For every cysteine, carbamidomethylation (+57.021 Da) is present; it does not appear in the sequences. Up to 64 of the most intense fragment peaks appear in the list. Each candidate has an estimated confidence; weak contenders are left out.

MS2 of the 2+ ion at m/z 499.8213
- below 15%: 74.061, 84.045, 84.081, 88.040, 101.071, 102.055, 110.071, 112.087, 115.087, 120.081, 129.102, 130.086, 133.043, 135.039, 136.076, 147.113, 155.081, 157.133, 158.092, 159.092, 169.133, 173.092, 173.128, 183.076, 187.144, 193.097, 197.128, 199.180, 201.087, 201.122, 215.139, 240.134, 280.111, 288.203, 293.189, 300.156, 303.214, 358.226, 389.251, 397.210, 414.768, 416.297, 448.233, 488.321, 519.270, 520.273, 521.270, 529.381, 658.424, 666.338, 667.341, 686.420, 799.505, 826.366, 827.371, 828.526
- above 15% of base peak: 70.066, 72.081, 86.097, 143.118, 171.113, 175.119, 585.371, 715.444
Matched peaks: 84.045 [imm. E-H2O] | 84.081 [imm. K-NH3] | 86.097 [imm. L/I] | 102.055 [imm. E] | 112.087 [imm. R-NH3] | 143.118 [a(2)] | 158.092 [y(1)-NH3] | 171.113 [b(2)] | 175.119 [y(1)] | 300.156 [int(IGE)] | 303.214 [y(2)] | 358.226 [y(6)++] | 414.768 [y(7)++] | 416.297 [y(3)] | 529.381 [y(4)] | 658.424 [y(5)] | 715.444 [y(6)] | 828.526 [y(7)]
Top candidate: GLIGEIIKR
Match confidence: 0.99
Matched intensity: 52%
Bond coverage: 7 of 8
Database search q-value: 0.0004
Protein match: Nucleoside diphosphate kinase (NDK2, B7G2S9)
Protein positions: 16-24
Organism: Phaeodactylum tricornutum
Residues the ladder does not order: G1-L2
Further peaks fit a co-eluting peptide: AVCFACLR (2+, m/z 498.74): 288.203 [y(2)] | 448.233 [y(3)] | 519.270 [y(4)] | 666.338 [y(5)] | 826.366 [y(6)]

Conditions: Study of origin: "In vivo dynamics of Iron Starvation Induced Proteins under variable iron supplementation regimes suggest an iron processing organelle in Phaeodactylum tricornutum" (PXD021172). The sample under study is from Phaeodactylum tricornutum. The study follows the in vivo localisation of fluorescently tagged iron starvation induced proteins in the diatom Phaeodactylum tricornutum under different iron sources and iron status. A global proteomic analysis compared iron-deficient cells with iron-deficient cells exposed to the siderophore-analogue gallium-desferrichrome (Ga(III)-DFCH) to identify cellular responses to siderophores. The sample: material: cells. Peptides were generated by digestion with trypsin. Instrument | Q Exactive Plus.